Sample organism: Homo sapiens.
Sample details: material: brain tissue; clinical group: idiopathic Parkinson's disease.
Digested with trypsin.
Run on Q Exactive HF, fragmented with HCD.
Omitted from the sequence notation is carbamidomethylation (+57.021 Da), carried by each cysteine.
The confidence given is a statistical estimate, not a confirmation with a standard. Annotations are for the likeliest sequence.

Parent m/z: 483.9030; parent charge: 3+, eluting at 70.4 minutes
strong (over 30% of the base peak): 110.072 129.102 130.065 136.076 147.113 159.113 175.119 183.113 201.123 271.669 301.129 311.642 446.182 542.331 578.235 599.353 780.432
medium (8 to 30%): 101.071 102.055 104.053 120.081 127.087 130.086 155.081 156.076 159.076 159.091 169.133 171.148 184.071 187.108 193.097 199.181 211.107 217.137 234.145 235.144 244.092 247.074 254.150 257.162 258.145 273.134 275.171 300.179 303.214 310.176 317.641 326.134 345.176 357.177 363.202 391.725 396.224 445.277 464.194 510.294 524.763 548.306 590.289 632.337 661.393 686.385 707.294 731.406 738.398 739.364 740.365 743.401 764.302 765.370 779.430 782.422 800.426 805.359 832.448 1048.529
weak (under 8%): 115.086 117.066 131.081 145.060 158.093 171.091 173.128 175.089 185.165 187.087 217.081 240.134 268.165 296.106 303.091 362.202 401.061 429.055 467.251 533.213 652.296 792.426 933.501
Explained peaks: imm Y 136.076, y1-H2O+ 129.102, y5+ 542.331, imm H 110.072, b2+ 301.129, y1+ 147.113, y5++ 271.669, b3-H2O+ 446.182, y6+ 599.353, imm W 159.091, b3+ 464.194, y1-NH3+ 130.086, y2-NH3+ 258.145, y2+ 275.171, y4+ 445.277, a2+ 273.134, y7+ 686.385, imm Q 101.071, y2-H2O+ 257.162, y9+ 800.426, y8+ 743.401, y8-H2O++ 363.202, y6++ 300.179, y9-H2O+ 782.422, int(PGIQ) 396.224, b5+ 707.294, int(PGI) 268.165, b12++ 652.296
Proposed peptide: HYYWGGSGPGIQK
How sure: near certain, 99%
Calculated mass: 1448.6837 Da; Bond coverage: 10 of 12; Protein match: Contactin-associated protein-like 2 (CNTNAP2, Q9UHC6); Protein positions: 715-727; Organism: Homo sapiens; Observed mass: 1448.687 Da